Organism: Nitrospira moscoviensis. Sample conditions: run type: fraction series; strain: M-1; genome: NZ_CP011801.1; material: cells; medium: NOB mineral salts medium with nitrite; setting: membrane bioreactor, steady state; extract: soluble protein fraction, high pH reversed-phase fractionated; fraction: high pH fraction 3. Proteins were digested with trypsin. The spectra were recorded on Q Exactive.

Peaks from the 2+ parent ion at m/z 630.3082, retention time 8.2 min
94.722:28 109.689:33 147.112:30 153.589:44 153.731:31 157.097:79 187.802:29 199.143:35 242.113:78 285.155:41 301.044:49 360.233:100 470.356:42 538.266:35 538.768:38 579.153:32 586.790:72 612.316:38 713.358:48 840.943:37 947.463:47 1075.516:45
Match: SPGASFTHDKGR
Match probability: 99%
Not ruled out: nothing close
Precursor mass error: -2.9 ppm
Intensity explained: 57%
Protein match: DNA-directed RNA polymerase subunit beta (rpoB, A0A0K2GAJ6)
Neutral mass: 1258.602 Da
Fragment matches:
157.097: a2
242.113: b3
360.233: y3
538.266: y10++
538.768: y10++ iso1
586.790: y11++
612.316: y5
713.358: y6
947.463: y8
1075.516: y10